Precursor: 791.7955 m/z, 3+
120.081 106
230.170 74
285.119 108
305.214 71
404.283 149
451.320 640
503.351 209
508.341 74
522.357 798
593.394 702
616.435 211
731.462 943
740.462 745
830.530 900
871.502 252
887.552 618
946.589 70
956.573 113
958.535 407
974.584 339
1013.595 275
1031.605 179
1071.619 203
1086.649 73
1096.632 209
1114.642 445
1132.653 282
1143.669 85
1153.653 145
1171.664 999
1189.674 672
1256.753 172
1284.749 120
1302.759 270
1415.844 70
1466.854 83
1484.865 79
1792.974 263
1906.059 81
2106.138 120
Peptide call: [+304.2071]-VVLDVGSGTGILSMFAAK[+304.2071] [almost certain]
Modified residues: a TMTpro tag on the N-terminus and a TMTpro tag on K18
Theoretical neutral mass: 2372.3634 Da
Mass error: +0.5 ppm
Explained intensity: 88%
Bonds covered: 17 of 17
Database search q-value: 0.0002
Precursor neutral mass: 2372.365 Da
Assigned peaks: 120.081: F immonium, 305.214: cleaved tag, 404.283: b(1), 451.320: y(1), 503.351: b(2), 522.357: y(2), 593.394: y(3), 616.435: b(3), 731.462: b(4), 740.462: y(4), 830.530: b(5), 871.502: y(5), 887.552: b(6), 946.589: a(7), 956.573: b(7)-18, 958.535: y(6), 974.584: b(7), 1013.595: b(8)-18, 1031.605: b(8), 1071.619: y(7), 1114.642: b(9)-18, 1132.653: b(9), 1171.664: b(10)-18, 1189.674: b(10), 1284.749: b(11)-18, 1302.759: b(11), 1415.844: b(12), 1484.865: b(13)-18

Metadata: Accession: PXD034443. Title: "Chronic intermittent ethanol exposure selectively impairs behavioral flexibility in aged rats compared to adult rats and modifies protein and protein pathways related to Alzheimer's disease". The sample was taken from Rattus norvegicus. Sample conditions: material: hippocampus; time: young adult (8 weeks old at start); tmt mix: ethanol gavage and water gavage rats; fraction: 24. The peptides come from proteins digested with trypsin. Instrument of acquisition: Q Exactive HF.